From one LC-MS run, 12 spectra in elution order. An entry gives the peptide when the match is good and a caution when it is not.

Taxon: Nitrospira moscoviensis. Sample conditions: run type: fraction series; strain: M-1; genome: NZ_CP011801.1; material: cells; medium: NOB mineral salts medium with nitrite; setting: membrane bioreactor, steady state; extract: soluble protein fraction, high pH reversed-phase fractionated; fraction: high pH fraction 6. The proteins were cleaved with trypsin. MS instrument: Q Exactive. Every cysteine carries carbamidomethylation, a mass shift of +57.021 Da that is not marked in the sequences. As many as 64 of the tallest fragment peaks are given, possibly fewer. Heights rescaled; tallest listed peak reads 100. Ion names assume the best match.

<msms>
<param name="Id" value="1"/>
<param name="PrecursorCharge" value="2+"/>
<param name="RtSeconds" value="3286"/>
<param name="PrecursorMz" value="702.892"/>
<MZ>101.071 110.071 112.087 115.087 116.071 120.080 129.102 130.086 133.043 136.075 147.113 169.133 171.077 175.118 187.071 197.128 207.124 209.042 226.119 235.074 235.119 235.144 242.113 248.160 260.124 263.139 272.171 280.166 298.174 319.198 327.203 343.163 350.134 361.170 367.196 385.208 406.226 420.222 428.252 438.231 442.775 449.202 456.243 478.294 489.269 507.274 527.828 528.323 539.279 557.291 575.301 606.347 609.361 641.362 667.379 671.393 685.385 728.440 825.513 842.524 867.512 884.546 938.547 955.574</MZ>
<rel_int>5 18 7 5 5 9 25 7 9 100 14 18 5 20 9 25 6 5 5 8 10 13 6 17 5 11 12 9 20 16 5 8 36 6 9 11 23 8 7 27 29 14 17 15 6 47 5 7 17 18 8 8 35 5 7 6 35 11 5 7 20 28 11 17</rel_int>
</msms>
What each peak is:
175.118 → y1
272.171 → y2
884.546 → y7
442.775 → y7^2
955.574 → y8
478.294 → y8^2
527.828 → y9^2
609.361 → y10^2
187.071 → b2
350.134 → b3
449.202 → b4
671.393 → y5-NH3
867.512 → y7-NH3
938.547 → y8-NH3
112.087 → imm. R-NH3
120.080 → imm. F
136.075 → imm. Y
Putative peptide: ADYVAPVFLRPR selected as M+1 (0.99)

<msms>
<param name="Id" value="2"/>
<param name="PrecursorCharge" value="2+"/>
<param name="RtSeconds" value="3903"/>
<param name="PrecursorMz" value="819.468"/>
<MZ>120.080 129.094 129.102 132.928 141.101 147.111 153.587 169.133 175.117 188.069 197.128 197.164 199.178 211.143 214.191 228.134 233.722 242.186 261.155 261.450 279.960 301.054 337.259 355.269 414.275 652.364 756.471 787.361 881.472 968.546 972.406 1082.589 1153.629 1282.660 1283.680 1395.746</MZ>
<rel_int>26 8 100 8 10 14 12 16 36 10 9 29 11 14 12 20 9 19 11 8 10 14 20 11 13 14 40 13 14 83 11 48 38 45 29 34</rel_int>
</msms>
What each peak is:
175.117 → y1
756.471 → y7
968.546 → y9
1082.589 → y10
1153.629 → y11
1282.660 → y12
1395.746 → y13
242.186 → b2
355.269 → b3
881.472 → b8
337.259 → b3-H2O
652.364 → b6-NH3
214.191 → a2
228.134 → int(LGG)
Putative peptide: KLIEANPDQLGGLLR selected as M+1 (0.99)

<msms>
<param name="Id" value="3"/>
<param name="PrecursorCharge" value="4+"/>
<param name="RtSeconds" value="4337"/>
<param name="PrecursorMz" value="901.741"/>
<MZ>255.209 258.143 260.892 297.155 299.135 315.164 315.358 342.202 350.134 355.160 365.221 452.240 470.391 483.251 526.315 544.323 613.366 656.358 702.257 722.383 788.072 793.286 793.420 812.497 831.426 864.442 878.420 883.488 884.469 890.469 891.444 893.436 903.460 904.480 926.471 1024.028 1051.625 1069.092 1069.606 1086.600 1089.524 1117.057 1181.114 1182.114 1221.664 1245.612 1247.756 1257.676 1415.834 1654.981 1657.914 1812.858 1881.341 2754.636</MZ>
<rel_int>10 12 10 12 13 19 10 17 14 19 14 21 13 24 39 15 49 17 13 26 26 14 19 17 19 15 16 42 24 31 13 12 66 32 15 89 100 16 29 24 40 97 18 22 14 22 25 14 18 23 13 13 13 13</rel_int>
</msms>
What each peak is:
613.366 → y6
812.497 → y8
1051.625 → y11
526.315 → y11^2
1247.756 → y13
1415.834 → y15
1654.981 → y18
1069.092 → y22^2
1221.664 → y25^2
878.420 → b8
297.155 → int(APQ)
315.164 → int(VSQ)
350.134 → int(SFD)
355.160 → int(PQE)
365.221 → int(PAPV)
Putative peptide: IVSQTSFDLVAYAAPQEKPAAPAPVPAAAKPAQLGK selected as M+1 (0.85); else something else (0.15)

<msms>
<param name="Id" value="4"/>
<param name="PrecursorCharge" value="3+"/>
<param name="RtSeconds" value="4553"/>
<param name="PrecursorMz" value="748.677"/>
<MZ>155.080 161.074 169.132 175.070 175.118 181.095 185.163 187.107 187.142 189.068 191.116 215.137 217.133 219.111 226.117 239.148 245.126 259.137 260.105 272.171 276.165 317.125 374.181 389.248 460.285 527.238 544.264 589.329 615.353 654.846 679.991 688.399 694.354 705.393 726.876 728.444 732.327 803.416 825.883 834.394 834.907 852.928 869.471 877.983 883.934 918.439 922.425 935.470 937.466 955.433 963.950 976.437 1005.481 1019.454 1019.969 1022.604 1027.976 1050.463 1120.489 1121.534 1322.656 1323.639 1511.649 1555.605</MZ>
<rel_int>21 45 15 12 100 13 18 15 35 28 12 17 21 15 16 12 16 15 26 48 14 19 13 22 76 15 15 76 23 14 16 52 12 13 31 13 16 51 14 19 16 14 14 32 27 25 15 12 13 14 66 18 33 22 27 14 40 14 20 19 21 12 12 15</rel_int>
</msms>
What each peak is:
175.118 → y1
276.165 → y2
389.248 → y3
460.285 → y4
589.329 → y5
688.399 → y6
803.416 → y7
918.439 → y8
1005.481 → y9
1120.489 → y10
834.394 → y14^2
883.934 → y15^2
963.950 → y16^2
1027.976 → y17^2
189.068 → b2
317.125 → b3
732.327 → b6
976.437 → b8
1555.605 → b13
259.137 → y2-NH3
825.883 → y14-NH3^2
955.433 → y16-NH3^2
1019.454 → y17-NH3^2
161.074 → a2
187.142 → int(IT-CO)
215.137 → int(IT)
217.133 → int(PF-CO)
245.126 → int(PF)
260.105 → int(MQ)
544.264 → int(QCVR)
Putative peptide: GMQCVRPFFDSDDVEAITR selected as M+1 (0.99)

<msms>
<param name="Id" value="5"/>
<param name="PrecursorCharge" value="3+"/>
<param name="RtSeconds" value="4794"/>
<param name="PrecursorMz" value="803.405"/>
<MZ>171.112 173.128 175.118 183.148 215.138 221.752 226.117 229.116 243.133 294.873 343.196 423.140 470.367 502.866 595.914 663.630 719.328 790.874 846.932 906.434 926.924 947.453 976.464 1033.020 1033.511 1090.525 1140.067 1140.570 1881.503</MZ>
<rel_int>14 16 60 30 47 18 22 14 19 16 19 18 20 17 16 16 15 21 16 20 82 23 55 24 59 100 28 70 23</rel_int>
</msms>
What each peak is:
175.118 → y1
906.434 → y7
846.932 → y14^2
926.924 → y15^2
976.464 → y16^2
1033.020 → y17^2
1090.525 → y18^2
1140.067 → y19^2
343.196 → b3
215.138 → int(LE-CO)
229.116 → int(DL)
243.133 → int(LE)
1140.570 → y19^2+i
Putative peptide: KVDLVCIASFRPDCLEEVTR selected as M+1 (0.90)

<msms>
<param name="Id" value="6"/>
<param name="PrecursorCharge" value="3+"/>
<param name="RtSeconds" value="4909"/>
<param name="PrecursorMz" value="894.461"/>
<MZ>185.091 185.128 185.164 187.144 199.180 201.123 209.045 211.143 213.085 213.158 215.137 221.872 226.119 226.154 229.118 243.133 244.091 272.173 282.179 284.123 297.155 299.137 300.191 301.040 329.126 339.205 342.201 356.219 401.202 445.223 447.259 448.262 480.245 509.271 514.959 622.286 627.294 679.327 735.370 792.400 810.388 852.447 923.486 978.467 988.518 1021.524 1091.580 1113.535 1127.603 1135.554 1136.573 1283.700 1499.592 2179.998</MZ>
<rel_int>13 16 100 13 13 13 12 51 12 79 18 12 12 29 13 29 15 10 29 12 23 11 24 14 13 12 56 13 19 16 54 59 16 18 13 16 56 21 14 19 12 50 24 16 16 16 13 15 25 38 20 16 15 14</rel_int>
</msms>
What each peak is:
401.202 → y4
627.294 → y6
852.447 → y8
923.486 → y9
1135.554 → y11
810.388 → y16^2
1113.535 → y21^2
213.158 → b2
342.201 → b3
229.118 → y2-H2O
185.164 → a2
284.123 → int(PDA)
356.219 → int(LEL)
480.245 → int(PEGPV)
509.271 → int(PDAPK)
Putative peptide: VLELLDQLHGGIEQPDAPKPEGPVE selected as M+1 (0.90)

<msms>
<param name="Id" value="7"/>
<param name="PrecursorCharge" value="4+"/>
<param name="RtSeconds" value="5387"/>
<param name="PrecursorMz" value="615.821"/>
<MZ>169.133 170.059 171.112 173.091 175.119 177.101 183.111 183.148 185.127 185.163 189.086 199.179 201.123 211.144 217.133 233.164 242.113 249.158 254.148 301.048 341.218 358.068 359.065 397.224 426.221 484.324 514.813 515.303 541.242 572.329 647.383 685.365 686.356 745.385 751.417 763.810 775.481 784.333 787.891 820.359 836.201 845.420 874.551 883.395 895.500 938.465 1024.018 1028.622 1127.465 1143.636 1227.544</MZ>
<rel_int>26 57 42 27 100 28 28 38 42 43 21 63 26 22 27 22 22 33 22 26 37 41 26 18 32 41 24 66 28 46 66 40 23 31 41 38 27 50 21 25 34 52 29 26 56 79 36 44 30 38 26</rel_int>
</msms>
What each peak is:
175.119 → y1
484.324 → y4
647.383 → y5
775.481 → y6
874.551 → y7
1028.622 → y9
514.813 → y9^2
1143.636 → y10
572.329 → y10^2
751.417 → y14^2
185.127 → b2
254.148 → int(GPV)
Putative peptide: AIDDMNLWATSVN(deam)GPVKYPVIR (0.90)

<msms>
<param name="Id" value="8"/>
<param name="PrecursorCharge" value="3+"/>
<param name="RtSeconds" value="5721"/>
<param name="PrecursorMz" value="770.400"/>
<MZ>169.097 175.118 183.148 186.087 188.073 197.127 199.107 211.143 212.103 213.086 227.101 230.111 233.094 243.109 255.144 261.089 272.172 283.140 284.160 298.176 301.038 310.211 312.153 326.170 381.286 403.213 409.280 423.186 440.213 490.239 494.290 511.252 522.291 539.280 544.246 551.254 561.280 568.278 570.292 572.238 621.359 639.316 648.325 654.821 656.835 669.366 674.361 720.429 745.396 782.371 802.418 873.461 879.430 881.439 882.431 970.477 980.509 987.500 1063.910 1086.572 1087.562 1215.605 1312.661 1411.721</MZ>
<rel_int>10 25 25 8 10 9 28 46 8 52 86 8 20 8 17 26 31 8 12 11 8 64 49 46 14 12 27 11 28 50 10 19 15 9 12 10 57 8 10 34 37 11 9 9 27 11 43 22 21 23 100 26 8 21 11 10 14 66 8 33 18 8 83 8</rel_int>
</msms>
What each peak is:
175.118 → y1
272.172 → y2
403.213 → y3
490.239 → y4
561.280 → y5
674.361 → y6
745.396 → y7
802.418 → y8
873.461 → y9
987.500 → y10
1086.572 → y11
1215.605 → y12
1312.661 → y13
656.835 → y13^2
1411.721 → y14
261.089 → b2
572.238 → b5
255.144 → y2-NH3
544.246 → y5-NH3
970.477 → y10-NH3
648.325 → y13-NH3^2
879.430 → b8-H2O
233.094 → a2
186.087 → int(NA)
197.127 → int(VP)
199.107 → int(EP-CO)
213.086 → int(PD)
227.101 → int(EP)
243.109 → int(NAG)
312.153 → int(PDV)
326.170 → int(VPE)
409.280 → int(LVVP)
440.213 → int(PEVN)
511.252 → int(PEVNA)
Putative peptide: MEPDVP(ox)LVVPEVNAGALASMPR selected as M+1 (0.45); else MEPDVPLVVP(ox)EVNAGALASMPR selected as M+1 (0.40); else something else (0.15)

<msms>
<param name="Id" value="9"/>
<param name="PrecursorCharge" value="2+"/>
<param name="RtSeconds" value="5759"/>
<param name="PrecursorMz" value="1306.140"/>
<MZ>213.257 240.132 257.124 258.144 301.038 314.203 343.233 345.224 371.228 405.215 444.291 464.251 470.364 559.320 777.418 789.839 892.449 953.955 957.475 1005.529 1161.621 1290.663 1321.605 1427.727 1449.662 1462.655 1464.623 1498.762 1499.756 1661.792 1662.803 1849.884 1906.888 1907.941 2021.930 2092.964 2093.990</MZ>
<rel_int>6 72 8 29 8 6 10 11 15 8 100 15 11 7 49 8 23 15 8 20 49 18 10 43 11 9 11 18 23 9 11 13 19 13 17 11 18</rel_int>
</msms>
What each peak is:
345.224 → y3
444.291 → y4
559.320 → y5
777.418 → y7
892.449 → y8
1005.529 → y9
1161.621 → y11
1290.663 → y12
1427.727 → y13
1498.762 → y14
1849.884 → y17
953.955 → y18^2
2021.930 → y19
2092.964 → y20
258.144 → b3
371.228 → b4
1449.662 → b14
240.132 → b3-H2O
343.233 → a4
1499.756 → y14+i
Putative peptide: GTVIFADGSTYAHEGVLDFADVGLR selected as M+1 (0.99)

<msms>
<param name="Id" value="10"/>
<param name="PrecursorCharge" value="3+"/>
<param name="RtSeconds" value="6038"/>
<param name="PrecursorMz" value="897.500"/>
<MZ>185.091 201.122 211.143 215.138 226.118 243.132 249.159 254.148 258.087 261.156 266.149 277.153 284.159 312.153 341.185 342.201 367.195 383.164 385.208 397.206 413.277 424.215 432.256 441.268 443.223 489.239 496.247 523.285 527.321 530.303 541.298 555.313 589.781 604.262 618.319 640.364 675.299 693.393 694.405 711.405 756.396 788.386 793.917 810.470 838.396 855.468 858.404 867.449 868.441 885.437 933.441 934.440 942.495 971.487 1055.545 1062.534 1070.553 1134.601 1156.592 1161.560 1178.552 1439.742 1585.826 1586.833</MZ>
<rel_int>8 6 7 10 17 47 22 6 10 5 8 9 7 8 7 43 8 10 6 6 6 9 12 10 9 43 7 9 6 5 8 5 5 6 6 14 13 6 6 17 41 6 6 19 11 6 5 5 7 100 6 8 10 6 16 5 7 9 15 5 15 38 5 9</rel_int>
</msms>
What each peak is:
489.239 → y4
604.262 → y5
675.299 → y6
788.386 → y7
885.437 → y8
443.223 → y8^2
1055.545 → y10
1156.592 → y11
1439.742 → y14
243.132 → b2
342.201 → b3
441.268 → b4
694.405 → b7
215.138 → a2
413.277 → a4
185.091 → int(PS)
201.122 → int(SI)
211.143 → int(IP)
254.148 → int(VPG)
266.149 → int(VPS-H2O)
284.159 → int(VPS)
385.208 → int(PSVT)
397.206 → int(PLAD)
541.298 → int(PGVSSI)
555.313 → int(PSVTGI)
Putative peptide: IEVVPGVSSIVAVPSVTGIPLADGQER selected as M+1 (0.90)

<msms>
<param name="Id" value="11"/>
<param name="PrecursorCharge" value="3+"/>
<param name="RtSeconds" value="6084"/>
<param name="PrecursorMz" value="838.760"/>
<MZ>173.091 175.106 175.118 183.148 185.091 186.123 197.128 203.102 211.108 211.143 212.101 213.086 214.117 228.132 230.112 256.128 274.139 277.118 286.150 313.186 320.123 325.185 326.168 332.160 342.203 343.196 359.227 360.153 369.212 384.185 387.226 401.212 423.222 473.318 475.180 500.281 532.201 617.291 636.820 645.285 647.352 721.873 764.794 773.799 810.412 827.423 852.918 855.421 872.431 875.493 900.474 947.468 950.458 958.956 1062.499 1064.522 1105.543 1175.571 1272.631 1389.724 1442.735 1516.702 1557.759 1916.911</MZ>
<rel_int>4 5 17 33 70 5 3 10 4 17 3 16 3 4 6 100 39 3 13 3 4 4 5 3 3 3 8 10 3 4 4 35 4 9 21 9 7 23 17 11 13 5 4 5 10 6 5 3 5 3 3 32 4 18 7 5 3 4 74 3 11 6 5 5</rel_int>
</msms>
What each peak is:
175.118 → y1
401.212 → y3
500.281 → y4
647.352 → y5
810.412 → y6
947.468 → y7
1062.499 → y8
1175.571 → y9
1272.631 → y10
636.820 → y10^2
1442.735 → y12
721.873 → y12^2
1557.759 → y13
852.918 → y14^2
1916.911 → y16
958.956 → y16^2
203.102 → b2
274.139 → b3
387.226 → b4
286.150 → y2-H2O
384.185 → y3-NH3
185.091 → b2-H2O
256.128 → b3-H2O
369.212 → b4-H2O
175.106 → a2
359.227 → a4
173.091 → int(TA)
183.148 → int(LP-CO)
197.128 → int(VP)
211.143 → int(LP)
213.086 → int(PD)
320.123 → int(FDG)
326.168 → int(LPD)
360.153 → int(PDF)
423.222 → int(PLPD)
475.180 → int(PDFD)
532.201 → int(PDFDG)
645.285 → int(PDFDGL)
Putative peptide: TTALPLPDFDGLPLDHYFVPER selected as M+1 (0.99)

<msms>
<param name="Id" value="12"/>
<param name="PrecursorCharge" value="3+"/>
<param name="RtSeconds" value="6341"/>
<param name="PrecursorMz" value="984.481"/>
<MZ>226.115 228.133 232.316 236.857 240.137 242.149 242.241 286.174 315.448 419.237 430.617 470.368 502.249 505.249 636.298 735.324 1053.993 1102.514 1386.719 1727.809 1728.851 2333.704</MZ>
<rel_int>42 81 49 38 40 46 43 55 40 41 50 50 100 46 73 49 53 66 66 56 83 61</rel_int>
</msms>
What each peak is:
505.249 → y4
636.298 → y5
1102.514 → y9
228.133 → b2
735.324 → b7
Putative peptide: NITDYGAFIDLGGIDGLLHITDMSWGR selected as M+1 (0.60); else something else (0.40)